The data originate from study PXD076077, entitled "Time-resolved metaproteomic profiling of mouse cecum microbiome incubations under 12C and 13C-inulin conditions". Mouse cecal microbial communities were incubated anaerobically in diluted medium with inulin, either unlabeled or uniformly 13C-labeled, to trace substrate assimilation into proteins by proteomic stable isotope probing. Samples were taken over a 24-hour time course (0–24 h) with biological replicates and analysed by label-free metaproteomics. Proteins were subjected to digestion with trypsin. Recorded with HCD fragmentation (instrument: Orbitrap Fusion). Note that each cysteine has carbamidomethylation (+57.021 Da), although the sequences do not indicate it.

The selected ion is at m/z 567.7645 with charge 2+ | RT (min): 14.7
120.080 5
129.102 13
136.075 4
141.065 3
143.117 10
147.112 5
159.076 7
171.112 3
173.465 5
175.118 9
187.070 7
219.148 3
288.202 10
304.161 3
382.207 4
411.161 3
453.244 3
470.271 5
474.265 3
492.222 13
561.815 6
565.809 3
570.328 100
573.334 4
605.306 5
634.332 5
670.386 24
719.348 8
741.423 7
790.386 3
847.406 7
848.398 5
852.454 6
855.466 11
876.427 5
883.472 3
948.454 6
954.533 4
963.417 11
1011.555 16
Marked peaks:
* 159.076 = a2
* 175.118 = y1
* 187.070 = b2
* 304.161 = y2
* 492.222 = y4
* 605.306 = y5
* 719.348 = y6
* 790.386 = y7
* 847.406 = y8
* 948.454 = y9
Candidate sequences:
1) GETGANLGMER, probability 0.99
Modifications: none
Monoisotopic mass: 1133.5135 Da